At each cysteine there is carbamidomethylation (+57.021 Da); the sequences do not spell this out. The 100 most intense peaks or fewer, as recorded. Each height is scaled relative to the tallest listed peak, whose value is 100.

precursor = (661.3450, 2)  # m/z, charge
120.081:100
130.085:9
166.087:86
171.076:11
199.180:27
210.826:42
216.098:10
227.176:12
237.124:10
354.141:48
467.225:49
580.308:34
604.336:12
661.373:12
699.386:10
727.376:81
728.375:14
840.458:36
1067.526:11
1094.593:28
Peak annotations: 120.081 imm. F, 166.087 y1, 727.376 b6, 467.225 b4, 354.141 b3, 840.458 b7, 580.308 b5, 199.180 int IL-CO, 728.375 b6 M+1, 227.176 int IL, 237.124 y2, 699.386 a6, 216.098 int SGA
Likeliest peptide: TDHILFITSGAF
Confidence: 99%
Could also be: none close
Formula: C62H92N14O18
Share of listed intensity explained: 81%
Backbone bonds with an ion: 7 of 11
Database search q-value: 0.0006
Protein: ATP-dependent protease ATPase subunit HslU (hslU, Q57AH9)
Position in protein: 290-301

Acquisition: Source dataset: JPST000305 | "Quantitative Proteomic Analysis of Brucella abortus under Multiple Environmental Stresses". Sample from Brucella abortus. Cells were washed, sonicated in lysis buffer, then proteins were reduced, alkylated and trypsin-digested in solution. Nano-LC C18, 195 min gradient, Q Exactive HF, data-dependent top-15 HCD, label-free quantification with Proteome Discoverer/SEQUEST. Sample conditions: strain: 104-M; material: cells. The peptides result from digestion with trypsin.